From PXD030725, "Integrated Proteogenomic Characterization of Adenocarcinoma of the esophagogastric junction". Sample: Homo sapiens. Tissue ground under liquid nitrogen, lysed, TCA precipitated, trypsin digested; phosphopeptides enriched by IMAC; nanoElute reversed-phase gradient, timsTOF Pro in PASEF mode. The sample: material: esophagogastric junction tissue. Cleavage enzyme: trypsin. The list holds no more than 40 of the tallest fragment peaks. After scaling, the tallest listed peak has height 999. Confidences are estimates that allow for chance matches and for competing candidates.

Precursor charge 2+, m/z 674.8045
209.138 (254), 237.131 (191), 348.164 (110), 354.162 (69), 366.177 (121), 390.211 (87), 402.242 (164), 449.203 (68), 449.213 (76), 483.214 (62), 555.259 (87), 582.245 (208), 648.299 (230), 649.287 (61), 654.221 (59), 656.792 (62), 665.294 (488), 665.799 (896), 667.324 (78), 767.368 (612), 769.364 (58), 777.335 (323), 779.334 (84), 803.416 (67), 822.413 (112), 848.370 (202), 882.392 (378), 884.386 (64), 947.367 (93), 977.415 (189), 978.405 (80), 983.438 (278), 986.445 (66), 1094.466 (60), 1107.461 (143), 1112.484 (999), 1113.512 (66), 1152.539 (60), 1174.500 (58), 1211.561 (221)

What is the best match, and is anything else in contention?
HVETN[Deamidated]SYDVQR
Chance of being right: 0.99

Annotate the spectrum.
209.14 (a2), 237.13 (b2), 348.16 (b3-H2O), 366.18 (b3), 402.24 (y3), 449.21 (b4-H2O), 483.21 (y8-H2O²⁺), 582.25 (b5), 665.80 (parent-H2O²⁺), 767.37 (y6), 882.39 (y7), 947.37 (b8), 983.44 (y8), 1094.47 (y9-H2O), 1112.48 (y9), 1174.50 (b10), 1211.56 (y10)

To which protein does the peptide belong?
Villin-1 (VIL1, P09327), residues 128 to 138.